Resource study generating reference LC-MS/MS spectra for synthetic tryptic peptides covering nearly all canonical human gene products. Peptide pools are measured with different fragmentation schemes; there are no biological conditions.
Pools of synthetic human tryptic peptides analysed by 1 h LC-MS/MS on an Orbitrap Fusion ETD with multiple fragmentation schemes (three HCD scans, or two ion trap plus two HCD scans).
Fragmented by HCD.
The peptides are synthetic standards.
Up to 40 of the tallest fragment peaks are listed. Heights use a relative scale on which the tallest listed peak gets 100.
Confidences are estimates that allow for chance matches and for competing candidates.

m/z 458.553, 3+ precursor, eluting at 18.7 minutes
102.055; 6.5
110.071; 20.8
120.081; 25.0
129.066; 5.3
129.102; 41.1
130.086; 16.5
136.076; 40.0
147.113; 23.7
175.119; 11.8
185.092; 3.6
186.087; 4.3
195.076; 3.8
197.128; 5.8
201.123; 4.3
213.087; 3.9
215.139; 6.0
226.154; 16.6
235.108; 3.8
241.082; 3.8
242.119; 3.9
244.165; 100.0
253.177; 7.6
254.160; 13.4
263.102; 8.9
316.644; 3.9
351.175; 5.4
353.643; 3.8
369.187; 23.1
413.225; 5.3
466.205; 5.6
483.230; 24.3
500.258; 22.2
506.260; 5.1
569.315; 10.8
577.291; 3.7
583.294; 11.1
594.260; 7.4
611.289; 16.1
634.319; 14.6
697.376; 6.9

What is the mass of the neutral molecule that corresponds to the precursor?
1372.637 Da. Working: subtract the proton mass 1.00728 from the m/z, then multiply by 3.

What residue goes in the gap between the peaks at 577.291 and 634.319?
The residue matching the gap of 57.028 is glycine (G), residue mass 57.021.

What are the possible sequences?
RPDNQEGAFDPK
Match probability: 0.99
Could also be: n/a

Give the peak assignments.
y1 +K (147.113), y2 +P (244.165), y4 +FD (506.260), y5 +A (577.291), y6 +G (634.319), b2 +RP (254.160), b3 +D (369.187), b4 +N (483.230), b4++ (242.119), b5 +Q (611.289), y1-H2O (129.102), y1-NH3 (130.086), y2-H2O (226.154), b3-H2O (351.175), b4-NH3 (466.205), b5-NH3 (594.260), a5 (583.294), int(GA) (129.066), int(PD-CO) (185.092), int(PD) (213.087), int(FD-CO) (235.108), int(FD) (263.102), imm(E) (102.055), imm(F) (120.081)

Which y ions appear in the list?
y1, y2, y4, y5 and y6.

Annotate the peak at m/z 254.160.
It is b2 at m/z 254.160: the first 2 residues (RP), charge 1+.

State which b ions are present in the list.
b2, b3, b4 and b5.

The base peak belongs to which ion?
Assignment for m/z 244.165: y2, i.e. the last 2 residues (PK), charge 1+.